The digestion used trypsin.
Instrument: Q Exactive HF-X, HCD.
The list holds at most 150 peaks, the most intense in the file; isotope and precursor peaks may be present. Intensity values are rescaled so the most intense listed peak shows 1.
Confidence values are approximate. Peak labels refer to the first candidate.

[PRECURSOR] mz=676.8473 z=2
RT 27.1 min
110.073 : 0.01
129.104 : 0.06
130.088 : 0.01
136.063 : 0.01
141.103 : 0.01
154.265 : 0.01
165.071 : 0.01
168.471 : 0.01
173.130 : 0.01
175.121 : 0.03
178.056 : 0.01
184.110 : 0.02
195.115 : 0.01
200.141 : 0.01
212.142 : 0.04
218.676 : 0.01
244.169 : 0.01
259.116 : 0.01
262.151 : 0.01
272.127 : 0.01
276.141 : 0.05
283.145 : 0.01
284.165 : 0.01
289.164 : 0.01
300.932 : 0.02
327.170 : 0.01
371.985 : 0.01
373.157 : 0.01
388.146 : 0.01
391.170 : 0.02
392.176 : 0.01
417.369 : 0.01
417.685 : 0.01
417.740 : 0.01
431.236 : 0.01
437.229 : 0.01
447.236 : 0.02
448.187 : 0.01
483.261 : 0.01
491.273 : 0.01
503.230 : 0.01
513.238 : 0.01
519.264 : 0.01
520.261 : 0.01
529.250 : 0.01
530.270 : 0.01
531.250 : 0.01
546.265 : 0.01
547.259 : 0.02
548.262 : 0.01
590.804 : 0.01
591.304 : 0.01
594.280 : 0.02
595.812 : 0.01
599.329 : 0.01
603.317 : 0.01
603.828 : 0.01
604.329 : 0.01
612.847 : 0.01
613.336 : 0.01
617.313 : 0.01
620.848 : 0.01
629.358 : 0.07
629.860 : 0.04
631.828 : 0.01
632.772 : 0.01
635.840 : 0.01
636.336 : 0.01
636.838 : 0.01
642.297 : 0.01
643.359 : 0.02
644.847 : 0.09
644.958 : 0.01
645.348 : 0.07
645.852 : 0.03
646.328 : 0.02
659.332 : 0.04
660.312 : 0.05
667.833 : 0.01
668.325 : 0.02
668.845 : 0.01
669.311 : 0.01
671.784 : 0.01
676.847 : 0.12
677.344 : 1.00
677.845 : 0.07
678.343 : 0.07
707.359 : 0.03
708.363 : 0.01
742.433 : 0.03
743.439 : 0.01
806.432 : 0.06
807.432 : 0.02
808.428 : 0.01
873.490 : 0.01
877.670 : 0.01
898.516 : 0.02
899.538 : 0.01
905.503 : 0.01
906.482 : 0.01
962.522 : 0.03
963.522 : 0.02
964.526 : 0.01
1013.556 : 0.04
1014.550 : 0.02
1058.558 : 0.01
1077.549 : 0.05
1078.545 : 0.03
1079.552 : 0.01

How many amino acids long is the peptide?
12 residues.

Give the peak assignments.
175.121 = y1, 262.151 = y2, 447.236 = y4, 594.280 = y5, 707.359 = y6, 806.432 = y7, 905.503 = y8, 962.522 = y9, 1077.549 = y10, 603.317 = y11 2+, 276.141 = b2, 391.170 = b3, 448.187 = b4, 547.259 = b5, 646.328 = b6, 546.265 = b10 2+, 643.359 = y6-CH4SO, 742.433 = y7-CH4SO, 898.516 = y9-CH4SO, 1013.556 = y10-CH4SO, 530.270 = y10-H2O 2+, 212.142 = b2-CH4SO, 259.116 = b2-NH3, 327.170 = b3-CH4SO, 373.157 = b3-H2O, 483.261 = b5-CH4SO, 529.250 = b5-H2O, 519.264 = a5, 644.847 = precursor-CH4SO 2+, 667.833 = precursor-H2O 2+, 668.325 = precursor-NH3 2+, 676.847 = precursor 2+, 272.127 = int. DGV, 392.176 = b3 isotope, 548.262 = b5 isotope, 645.348 = precursor-CH4SO 2+ isotope, 645.852 = precursor-CH4SO 2+ 2nd isotope, 708.363 = y6 isotope, 743.439 = y7-CH4SO isotope, 807.432 = y7 isotope, 808.428 = y7 2nd isotope, 963.522 = y9 isotope, 964.526 = y9 2nd isotope, 1014.550 = y10-CH4SO isotope, 1078.545 = y10 isotope, 1079.552 = y10 2nd isotope

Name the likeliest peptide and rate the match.
M(ox)KDGVVIM(ox)NASR
Estimated probability: 99%
Lower-ranked matches: none

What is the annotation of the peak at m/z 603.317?
The ion y11 2+ gives the peak at m/z 603.317; it corresponds to the last 11 residues (KDGVVIMNASR), charge 2+.

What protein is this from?
D-2-hydroxyacid dehydrogenase (KII88_01700, A0AB35FX83, Leuconostoc gelidum), residues 224 to 235; it is shared, with other genes numbering 1.

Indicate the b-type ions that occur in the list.
b2, b3, b4, b5, b6 and b10.

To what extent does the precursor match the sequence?
The computed m/z is 676.8367; the error is therefore +15.7 ppm.